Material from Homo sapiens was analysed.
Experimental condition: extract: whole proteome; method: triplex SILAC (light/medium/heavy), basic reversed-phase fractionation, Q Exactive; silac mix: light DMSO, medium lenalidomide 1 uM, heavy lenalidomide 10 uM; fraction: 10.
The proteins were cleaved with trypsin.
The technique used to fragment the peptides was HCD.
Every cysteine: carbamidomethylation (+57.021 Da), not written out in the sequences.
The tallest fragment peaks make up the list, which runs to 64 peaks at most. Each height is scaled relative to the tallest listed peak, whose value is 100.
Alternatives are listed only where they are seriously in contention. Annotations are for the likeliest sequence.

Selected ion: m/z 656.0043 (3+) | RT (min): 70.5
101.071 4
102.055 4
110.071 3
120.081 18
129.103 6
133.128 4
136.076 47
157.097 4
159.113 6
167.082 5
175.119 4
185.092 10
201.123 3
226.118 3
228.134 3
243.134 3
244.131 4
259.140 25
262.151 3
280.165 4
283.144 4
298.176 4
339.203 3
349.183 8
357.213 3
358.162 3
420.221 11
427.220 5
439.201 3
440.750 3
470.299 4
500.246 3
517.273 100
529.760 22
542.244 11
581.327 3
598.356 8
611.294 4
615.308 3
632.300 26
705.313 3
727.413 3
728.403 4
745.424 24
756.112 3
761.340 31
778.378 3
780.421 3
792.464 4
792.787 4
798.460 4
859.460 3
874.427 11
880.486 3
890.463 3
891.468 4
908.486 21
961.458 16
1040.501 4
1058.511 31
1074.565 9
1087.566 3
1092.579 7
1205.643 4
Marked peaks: [(517.273, "y5"), (136.076, "Y immonium"), (761.340, "y7"), (1058.511, "y10"), (632.300, "y6"), (259.140, "y5²⁺"), (745.424, "b6"), (529.760, "y10²⁺"), (908.486, "b7"), (120.081, "F immonium"), (961.458, "y9"), (542.244, "internal-PSLED"), (874.427, "y8"), (420.221, "y4"), (185.092, "internal-PS"), (1074.565, "b9-H2O"), (598.356, "b5"), (349.183, "y3"), (1092.579, "b9"), (167.082, "internal-PS-H2O"), (427.220, "internal-PSLE"), (611.294, "y11²⁺"), (1040.501, "y10-H2O"), (470.299, "b4"), (280.165, "internal-PSL-H2O"), (101.071, "Q immonium"), (891.468, "b7-NH3"), (102.055, "E immonium"), (298.176, "internal-PSL"), (244.131, "b2"), (157.097, "internal-PS-CO"), (175.119, "y1"), (728.403, "b6-NH3"), (339.203, "b3-H2O"), (439.201, "internal-QFY"), (500.246, "y5-NH3"), (727.413, "b6-H2O"), (226.118, "b2-H2O"), (201.123, "internal-SL"), (358.162, "internal-LED"), (357.213, "b3"), (243.134, "internal-LE"), (581.327, "b5-NH3"), (262.151, "y2")]
Best match: DKLLQFYPSLEDPASSR [near certain]
Modifications: none
Calculated mass: 1964.9844 Da
Matched intensity: 88%
Source protein: Linker for activation of T-cells family member 2 (LAT2, Q9GZY6)
Protein positions: 78-94
Precursor neutral mass: 1964.991 Da
Order taken from the database: D1-K2